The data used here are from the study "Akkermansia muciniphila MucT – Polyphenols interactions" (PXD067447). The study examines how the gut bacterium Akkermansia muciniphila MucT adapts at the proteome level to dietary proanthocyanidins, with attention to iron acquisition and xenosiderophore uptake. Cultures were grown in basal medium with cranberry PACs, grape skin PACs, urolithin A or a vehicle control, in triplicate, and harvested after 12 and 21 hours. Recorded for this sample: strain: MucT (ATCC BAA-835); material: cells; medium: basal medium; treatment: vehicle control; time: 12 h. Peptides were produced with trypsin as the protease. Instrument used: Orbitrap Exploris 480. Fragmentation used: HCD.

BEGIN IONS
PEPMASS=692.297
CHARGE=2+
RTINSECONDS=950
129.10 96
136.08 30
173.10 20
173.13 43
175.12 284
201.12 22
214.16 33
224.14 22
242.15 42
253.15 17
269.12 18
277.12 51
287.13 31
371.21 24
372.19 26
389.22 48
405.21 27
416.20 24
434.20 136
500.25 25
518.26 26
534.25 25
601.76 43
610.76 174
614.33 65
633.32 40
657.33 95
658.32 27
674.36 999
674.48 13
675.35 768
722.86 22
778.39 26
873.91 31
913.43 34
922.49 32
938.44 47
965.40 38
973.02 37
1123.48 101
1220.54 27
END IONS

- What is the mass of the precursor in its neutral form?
  Computed: 1382.579 Da. Method: (m/z − 1.00728) × 2.

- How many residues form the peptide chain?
  The peptide is 12 residues long.

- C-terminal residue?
  Arginine, symbol R.

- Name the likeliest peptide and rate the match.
  YPGTNCDVETER (99%)

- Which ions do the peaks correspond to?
  136.08	Imm-Y
175.12	y1
287.13	y2-NH3
405.21	y3
534.25	y4
601.76	y11-H2O++
610.76	y11++
633.32	y5
965.40	y8

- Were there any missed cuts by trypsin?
  The peptide contains none.

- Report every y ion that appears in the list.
  y1, y3, y4, y5, y8 and y11.

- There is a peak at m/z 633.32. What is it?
  The peak at m/z 633.32 belongs to y5, i.e. the last 5 residues (VETER), charge 1+.

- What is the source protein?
  Phosphoribosylformylglycinamidine synthase (Amuc_0535, B2UP03), residues 9 to 20.